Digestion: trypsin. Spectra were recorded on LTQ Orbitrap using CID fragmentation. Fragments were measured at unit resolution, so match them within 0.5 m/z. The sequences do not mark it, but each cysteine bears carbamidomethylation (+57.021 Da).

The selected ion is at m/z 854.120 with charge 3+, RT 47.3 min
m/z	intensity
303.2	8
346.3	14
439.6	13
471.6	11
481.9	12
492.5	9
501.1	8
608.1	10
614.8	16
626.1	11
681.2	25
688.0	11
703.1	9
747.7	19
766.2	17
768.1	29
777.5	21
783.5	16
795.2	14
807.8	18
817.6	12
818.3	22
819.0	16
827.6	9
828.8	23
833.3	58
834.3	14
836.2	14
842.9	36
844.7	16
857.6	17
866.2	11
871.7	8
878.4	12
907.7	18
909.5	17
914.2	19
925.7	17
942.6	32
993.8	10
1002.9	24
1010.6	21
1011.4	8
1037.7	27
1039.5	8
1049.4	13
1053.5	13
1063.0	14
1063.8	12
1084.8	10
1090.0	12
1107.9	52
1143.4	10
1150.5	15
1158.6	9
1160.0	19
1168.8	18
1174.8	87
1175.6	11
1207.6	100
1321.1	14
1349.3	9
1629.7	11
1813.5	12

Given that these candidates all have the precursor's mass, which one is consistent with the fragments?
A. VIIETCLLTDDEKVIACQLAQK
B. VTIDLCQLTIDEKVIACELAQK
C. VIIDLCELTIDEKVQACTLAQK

The answer is A, VIIETCLLTDDEKVIACQLAQK. Matches among the b and y ions: 17 for A, 9 for B and 5 for C.

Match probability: 99%
Marked peaks: 346.3 (y3+), 818.3 (y7+), 1002.9 (y17++), 1053.5 (y18++), 703.1 (y18+++), 1174.8 (y20++), 942.6 (b8+), 766.2 (b13++), 907.7 (b16++), 1107.9 (b19++), 1207.6 (b21++), 857.6 (y15-H2O++), 1158.6 (b10+ or y10+)